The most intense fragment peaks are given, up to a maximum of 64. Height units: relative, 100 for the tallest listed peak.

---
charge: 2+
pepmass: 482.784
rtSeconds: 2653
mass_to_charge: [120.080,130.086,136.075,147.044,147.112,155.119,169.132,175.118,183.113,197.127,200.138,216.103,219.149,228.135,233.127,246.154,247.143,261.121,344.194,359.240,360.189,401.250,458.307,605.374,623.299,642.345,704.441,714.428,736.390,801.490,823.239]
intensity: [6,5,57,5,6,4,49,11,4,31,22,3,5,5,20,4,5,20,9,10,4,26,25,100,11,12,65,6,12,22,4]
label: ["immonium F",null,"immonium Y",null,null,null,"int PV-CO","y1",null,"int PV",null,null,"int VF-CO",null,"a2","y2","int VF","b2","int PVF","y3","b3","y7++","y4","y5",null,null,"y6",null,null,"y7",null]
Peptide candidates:
1) YPVFVIAR (confidence 99%)
Chemical formula: C48H73N11O10 | Cleavages seen: 7 of 7 | Species: Caenorhabditis elegans | Residues the ladder does not order: none

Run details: The material is from Caenorhabditis elegans. Conditions of this sample: material: embryos; treatment: heat stress (26 °C); extract: GFP-Trap immunoprecipitation. Proteins were proteolysed with trypsin. Mass spectrometer Orbitrap Exploris 480, fragmentation HCD.